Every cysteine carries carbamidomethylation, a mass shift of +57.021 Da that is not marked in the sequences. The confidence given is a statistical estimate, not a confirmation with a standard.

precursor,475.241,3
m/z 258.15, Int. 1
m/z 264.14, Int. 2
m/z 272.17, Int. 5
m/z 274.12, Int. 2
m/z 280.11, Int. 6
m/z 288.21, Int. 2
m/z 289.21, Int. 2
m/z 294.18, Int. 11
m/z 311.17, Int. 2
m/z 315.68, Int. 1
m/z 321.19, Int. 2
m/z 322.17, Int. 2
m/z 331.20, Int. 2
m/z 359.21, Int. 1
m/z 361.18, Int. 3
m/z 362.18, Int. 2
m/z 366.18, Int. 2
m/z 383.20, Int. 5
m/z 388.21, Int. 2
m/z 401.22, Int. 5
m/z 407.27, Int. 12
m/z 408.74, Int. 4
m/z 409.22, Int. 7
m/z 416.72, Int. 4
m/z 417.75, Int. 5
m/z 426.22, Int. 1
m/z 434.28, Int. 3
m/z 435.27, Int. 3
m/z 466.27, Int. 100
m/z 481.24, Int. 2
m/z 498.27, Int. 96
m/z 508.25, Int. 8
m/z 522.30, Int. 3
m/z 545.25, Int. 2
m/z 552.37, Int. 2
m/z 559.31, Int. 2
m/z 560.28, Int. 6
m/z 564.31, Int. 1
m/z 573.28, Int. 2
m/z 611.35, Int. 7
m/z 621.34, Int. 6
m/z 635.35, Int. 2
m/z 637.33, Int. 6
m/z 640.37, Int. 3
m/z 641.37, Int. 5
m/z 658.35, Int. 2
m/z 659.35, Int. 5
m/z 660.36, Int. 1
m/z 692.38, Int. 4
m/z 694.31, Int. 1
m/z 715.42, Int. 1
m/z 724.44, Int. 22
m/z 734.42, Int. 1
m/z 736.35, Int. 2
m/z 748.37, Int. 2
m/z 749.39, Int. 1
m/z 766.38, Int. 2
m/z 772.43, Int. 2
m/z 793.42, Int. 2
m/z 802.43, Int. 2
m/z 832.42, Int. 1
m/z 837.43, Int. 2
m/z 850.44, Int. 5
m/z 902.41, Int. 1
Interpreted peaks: 409.22 y3 +YAR | 522.30 y4 +L | 637.33 y5 +D | 766.38 y6 +E | 545.25 b5 | 658.35 b6 +L | 902.41 b8 +ED | 508.25 b9(2+) +L | 748.37 y6-H2O | 560.28 y9-H2O(2+)
Candidate peptides:
* ASKEELEDLYAR - 0.90
Molecular formula: C61H98N16O23 | Calculated monoisotopic mass: 1422.6991 Da | Bonds covered: 5 of 11 | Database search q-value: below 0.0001 | Protein match: Probable ATP-binding protein YbiT (HNV28_23455, A0A7Y4ILD8) | Position in protein: 630-641 | Neutral mass: 1422.701 Da | Residues the ladder does not order: A1-E5, Y10-R12

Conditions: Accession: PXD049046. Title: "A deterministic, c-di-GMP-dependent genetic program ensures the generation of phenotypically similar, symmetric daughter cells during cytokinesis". Sample: Myxococcus xanthus. Sample conditions: material: cells; treatment: biotin 100 µM and cephalexin 35 µg/ml; time: 4 h; medium: 1% CTT liquid medium; extract: streptavidin enrichment of biotinylated proteins, on-bead tryptic digest. The digestion used trypsin. Acquisition: HCD on Orbitrap Exploris 480.